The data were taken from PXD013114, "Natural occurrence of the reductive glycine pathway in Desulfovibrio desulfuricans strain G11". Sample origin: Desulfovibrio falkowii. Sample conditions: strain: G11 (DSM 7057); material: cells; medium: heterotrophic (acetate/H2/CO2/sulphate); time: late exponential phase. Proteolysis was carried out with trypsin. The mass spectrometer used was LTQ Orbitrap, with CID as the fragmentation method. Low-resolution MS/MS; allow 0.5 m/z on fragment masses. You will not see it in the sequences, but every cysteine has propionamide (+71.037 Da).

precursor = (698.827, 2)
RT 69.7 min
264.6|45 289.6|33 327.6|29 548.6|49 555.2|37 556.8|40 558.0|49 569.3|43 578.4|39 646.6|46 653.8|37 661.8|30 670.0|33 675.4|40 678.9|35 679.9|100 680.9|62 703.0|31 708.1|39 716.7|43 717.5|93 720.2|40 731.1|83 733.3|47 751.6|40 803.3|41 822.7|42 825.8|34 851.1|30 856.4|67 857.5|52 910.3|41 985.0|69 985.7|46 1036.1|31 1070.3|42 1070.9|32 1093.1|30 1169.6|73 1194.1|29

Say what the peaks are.
751.6 = y6, 822.7 = y7 +A, 1070.9 = y9 +TF, 1169.6 = y10 +V, 327.6 = b3 +NIV, 646.6 = b6 +TFA

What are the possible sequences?
NIVTFACDTGER, 0.99

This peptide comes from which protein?
Cysteine synthase (cysK, A0ABQ0EBV4), residues 282 to 293.

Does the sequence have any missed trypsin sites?
None.

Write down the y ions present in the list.
y6, y7, y9 and y10.

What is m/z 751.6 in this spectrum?
The ion y6 gives the peak at m/z 751.6; it corresponds to the last 6 residues (CDTGER), charge 1+.